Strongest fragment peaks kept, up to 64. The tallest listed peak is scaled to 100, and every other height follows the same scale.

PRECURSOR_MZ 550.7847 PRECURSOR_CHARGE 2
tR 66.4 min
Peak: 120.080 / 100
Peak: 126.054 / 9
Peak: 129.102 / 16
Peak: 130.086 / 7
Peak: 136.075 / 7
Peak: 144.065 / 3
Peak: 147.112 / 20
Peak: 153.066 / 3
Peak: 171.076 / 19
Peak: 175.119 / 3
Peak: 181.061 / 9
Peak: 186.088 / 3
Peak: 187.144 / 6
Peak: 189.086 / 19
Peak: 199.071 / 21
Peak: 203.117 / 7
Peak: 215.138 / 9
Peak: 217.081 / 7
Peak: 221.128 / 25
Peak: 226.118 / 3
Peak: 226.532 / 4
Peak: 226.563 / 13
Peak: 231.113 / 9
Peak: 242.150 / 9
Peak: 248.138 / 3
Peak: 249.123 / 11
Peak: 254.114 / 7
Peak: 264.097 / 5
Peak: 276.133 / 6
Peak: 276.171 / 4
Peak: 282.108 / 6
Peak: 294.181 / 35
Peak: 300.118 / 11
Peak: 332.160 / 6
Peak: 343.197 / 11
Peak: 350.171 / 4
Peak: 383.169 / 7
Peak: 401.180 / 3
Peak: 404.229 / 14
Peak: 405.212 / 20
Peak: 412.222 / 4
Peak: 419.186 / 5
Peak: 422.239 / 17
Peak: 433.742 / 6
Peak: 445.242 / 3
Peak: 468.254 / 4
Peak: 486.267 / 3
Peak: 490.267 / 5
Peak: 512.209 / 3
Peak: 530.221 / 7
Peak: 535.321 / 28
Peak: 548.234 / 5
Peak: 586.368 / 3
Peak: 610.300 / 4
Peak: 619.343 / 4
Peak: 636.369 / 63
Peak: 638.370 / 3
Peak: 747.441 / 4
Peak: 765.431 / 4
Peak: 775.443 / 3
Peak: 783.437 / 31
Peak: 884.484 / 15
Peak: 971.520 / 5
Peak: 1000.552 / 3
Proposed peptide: ESTFTLQFK [99%]
Modifications: none
Formula: C51H77N11O16
Calculated mass: 1099.5550 Da
Precursor mass error: -0.1 ppm
Backbone bonds with an ion: 8 of 8
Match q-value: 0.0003
Protein match: Peptidase S8 (CBS1_04240, A0ABX5QRB4)
Protein positions: 573-581
Protein's organism: Fervidobacterium changbaicum
Cleavage: one end was not made by the enzyme
Order not fixed by the main ion series: none
What each peak is: 120.08 = Imm-F; 129.10 = y1-H2O; 130.09 = y1-NH3; 147.11 = y1; 187.14 = TL-CO internal; 189.09 = a2; 199.07 = b2-H2O; 215.14 = TL internal; 217.08 = b2; 221.13 = TF-CO internal; 231.11 = TF-H2O internal; 242.15 = LQ internal; 248.14 = QF-CO internal; 249.12 = TF internal; 276.13 = QF internal; 276.17 = y2-H2O; 294.18 = y2; 300.12 = b3-H2O; 332.16 = TFT-H2O internal; 343.20 = TLQ internal; 350.17 = TFT internal; 404.23 = y3-H2O; 405.21 = y3-NH3; 422.24 = y3; 433.74 = y7-H2O^2; 486.27 = y8^2; 490.27 = FTLQ internal; 535.32 = y4; 548.23 = b5-H2O; 619.34 = y5-NH3; 636.37 = y5; 765.43 = y6-H2O; 783.44 = y6; 884.48 = y7; 971.52 = y8

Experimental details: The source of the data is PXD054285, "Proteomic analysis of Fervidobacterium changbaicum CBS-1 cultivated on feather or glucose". Biological source: Fervidobacterium changbaicum. The sample: strain: CBS-1; genome: CP026721. Peptides were generated by digestion with trypsin. Spectra from Orbitrap Exploris 480.